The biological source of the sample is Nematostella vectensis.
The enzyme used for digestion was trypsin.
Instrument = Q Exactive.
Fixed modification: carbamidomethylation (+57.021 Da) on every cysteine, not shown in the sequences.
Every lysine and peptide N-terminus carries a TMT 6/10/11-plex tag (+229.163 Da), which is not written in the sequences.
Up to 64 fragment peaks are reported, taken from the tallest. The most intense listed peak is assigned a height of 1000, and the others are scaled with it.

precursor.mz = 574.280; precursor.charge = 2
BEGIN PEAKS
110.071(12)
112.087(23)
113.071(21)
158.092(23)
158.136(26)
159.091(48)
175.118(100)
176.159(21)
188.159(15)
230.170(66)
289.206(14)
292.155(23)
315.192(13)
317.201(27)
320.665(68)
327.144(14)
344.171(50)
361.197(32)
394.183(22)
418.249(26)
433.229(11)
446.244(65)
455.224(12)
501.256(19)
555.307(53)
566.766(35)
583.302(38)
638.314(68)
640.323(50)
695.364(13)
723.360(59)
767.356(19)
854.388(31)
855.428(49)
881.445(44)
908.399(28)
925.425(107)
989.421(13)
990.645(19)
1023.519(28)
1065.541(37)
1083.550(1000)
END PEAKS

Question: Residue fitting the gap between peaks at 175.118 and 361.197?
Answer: The spacing of 186.079 matches tryptophan (W), whose residue mass is 186.079.

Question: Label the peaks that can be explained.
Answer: 175.118: y1 +R | 361.197: y2 +W | 317.201: b1 +S | 446.244: b2 +E | 583.302: b3 +H | 640.323: b4 +G | 320.665: b4^2 | 394.183: b5^2 +M[Oxidation] | 158.092: y1-NH3 | 344.171: y2-NH3 | 501.256: y4-CH4SO | 638.314: y5-CH4SO | 767.356: y6-CH4SO | 723.360: b5-CH4SO | 289.206: a1 | 418.249: a2 | 555.307: a3 | 110.071: imm. H | 112.087: imm. R-NH3 | 159.091: imm. W | 230.170: whole tag

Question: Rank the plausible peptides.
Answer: SEHGM[Oxidation]WR
Assignment confidence: 99%